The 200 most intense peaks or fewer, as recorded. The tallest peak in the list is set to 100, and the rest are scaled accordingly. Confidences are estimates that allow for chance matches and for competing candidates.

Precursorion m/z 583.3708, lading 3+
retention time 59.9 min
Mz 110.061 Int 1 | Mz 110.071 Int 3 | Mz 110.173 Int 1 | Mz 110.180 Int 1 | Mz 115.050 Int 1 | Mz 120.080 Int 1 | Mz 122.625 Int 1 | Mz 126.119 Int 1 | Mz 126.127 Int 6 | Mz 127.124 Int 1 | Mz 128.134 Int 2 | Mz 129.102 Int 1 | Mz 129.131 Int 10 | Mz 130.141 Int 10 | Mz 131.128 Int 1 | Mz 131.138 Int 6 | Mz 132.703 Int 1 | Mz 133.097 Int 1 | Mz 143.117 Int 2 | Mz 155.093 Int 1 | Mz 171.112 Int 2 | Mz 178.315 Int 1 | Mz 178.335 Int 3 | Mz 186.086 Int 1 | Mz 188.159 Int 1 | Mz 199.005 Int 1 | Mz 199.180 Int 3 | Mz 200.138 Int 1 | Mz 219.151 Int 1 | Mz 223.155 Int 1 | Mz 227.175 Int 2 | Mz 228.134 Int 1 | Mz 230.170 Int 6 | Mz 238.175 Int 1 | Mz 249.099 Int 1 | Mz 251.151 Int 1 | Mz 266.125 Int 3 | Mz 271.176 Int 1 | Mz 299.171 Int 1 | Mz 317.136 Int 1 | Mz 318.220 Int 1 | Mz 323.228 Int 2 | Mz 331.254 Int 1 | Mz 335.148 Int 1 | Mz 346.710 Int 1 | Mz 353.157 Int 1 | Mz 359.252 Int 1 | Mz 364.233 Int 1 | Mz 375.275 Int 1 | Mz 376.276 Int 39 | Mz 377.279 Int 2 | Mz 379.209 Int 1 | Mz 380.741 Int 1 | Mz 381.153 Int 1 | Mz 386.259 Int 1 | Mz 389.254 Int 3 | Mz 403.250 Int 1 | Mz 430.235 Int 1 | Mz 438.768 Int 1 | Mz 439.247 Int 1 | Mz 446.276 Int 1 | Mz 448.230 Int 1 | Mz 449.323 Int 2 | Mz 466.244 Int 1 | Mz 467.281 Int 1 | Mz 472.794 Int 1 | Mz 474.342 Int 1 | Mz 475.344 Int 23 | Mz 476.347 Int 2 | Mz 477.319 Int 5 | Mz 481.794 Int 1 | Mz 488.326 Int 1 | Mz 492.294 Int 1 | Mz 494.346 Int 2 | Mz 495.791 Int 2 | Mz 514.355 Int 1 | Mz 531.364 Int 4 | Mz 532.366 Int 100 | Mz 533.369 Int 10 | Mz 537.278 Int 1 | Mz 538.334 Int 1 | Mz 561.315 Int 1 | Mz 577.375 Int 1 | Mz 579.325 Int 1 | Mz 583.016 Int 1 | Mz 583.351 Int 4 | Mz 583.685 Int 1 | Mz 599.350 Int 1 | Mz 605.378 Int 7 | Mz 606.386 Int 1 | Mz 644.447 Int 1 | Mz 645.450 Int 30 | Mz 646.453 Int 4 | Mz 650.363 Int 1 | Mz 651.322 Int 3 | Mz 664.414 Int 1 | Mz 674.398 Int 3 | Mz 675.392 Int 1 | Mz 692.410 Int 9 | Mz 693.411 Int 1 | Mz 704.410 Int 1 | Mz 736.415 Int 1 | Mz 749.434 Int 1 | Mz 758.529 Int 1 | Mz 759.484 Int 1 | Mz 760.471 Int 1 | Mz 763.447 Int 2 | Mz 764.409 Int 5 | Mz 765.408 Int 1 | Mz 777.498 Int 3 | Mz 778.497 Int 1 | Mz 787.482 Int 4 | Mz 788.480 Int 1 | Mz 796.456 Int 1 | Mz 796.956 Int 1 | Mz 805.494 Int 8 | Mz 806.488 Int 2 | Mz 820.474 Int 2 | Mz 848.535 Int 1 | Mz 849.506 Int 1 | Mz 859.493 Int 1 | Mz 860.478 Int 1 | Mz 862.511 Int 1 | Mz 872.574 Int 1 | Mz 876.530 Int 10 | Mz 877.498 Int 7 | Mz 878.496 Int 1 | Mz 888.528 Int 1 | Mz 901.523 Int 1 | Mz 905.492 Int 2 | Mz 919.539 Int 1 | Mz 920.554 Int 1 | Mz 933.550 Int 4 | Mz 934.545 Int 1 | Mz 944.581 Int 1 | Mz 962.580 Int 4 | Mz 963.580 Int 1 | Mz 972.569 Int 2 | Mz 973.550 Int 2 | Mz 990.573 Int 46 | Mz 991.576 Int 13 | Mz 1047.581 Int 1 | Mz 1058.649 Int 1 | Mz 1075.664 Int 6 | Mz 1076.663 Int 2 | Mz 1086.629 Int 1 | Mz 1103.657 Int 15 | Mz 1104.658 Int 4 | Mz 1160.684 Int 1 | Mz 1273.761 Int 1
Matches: {"LLIHQSLAGGIIGVK(+229.16)": "99%"}
Calculated mass: 1747.0923 Da
Mass error: -1.0 ppm
Cleavages seen: 12 of 14
From protein: Heterogeneous nuclear ribonucleoprotein K (HNRNPK, P61978)
Position in protein: 149-163
Species: Homo sapiens
Observed mass: 1747.091 Da
Peak annotations:
mz,ion
532.37,y3
990.57,b10
376.28,y1
645.45,y4
475.34,y2
1103.66,b11
991.58,b10 13C
129.13,tag reporter
130.14,tag reporter
533.37,y3 13C
876.53,b8
692.41,b6
805.49,b7
605.38,b5
1075.66,a11
230.17,tag ion
126.13,tag reporter
131.14,tag reporter
477.32,b4
787.48,b7-H2O
646.45,y4 13C
933.55,b9
962.58,a10
1104.66,b11 13C
674.40,b6-H2O
777.50,a7
110.07,imm. H
266.13,int(HQ)
199.18,a2
171.11,int(GI)
377.28,y1 13C
143.12,int(GI-CO)
973.55,b10-NH3
972.57,b10-H2O
495.79,b10^2
128.13,tag reporter
476.35,y2 13C
449.32,a4
227.18,b2
1076.66,a11 13C
323.23,y4^2
693.41,b6 13C
379.21,int(IHQ)
934.55,b9 13C
788.48,b7-H2O 13C
514.36,y3-H2O
963.58,a10 13C
466.24,int(IHQS)
353.16,int(HQS)
467.28,b9^2
492.29,int(LIHQ)
127.12,tag reporter
1273.76,b13
872.57,y7
251.15,int(IH)
238.18,y2^2
664.41,a6
848.54,a8
606.39,b5 13C
359.25,y1-NH3
1086.63,b11-NH3
299.17,int(LAGG)
335.15,int(HQS-H2O)
228.13,int(GGI)
758.53,y5
403.25,b7^2
364.23,int(LIH)
438.77,b8^2
778.50,a7 13C
346.71,b6^2
186.09,int(AGG)
223.16,int(IH-CO)
126.12,tag reporter
115.05,int(GG)

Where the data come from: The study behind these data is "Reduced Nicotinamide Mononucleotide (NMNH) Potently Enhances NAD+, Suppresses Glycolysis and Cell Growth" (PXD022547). This sample is of Homo sapiens origin. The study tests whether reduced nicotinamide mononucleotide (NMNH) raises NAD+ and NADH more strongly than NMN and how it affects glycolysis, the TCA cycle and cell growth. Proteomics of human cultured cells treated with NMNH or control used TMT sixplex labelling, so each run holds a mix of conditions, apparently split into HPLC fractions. Proteins extracted in 8 M urea, reduced, alkylated, trypsin digested 14 h, TMT sixplex labelled, pooled, desalted, HPLC fractionated; nano-LC-MS/MS on Orbitrap Fusion Lumos in data-dependent acquisition. Recorded for this sample: material: cultured cells. For digestion, trypsin was used. Fragmentation by HCD; spectra measured on Orbitrap Fusion Lumos.